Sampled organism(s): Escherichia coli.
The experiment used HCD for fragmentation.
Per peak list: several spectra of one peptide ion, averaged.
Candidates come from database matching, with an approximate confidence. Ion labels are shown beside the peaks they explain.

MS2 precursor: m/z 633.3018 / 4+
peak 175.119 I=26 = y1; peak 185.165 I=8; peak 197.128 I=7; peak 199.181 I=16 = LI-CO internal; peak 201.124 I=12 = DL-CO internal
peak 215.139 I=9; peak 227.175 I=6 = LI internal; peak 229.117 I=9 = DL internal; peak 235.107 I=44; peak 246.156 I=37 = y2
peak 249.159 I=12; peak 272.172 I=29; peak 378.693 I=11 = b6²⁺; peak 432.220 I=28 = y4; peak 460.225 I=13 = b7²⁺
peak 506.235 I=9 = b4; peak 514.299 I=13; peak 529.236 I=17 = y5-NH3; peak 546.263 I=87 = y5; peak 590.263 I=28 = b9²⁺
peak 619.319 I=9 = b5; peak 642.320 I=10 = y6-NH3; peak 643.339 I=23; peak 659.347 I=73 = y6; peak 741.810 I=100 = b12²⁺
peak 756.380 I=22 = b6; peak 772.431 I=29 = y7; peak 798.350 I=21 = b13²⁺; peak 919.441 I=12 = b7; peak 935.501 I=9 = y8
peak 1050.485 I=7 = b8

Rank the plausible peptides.
RGYELHYMEMGDLYLINGEAR
How sure: 99%

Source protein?
Glutathione synthetase (gshB, P04425), residues 31 to 51.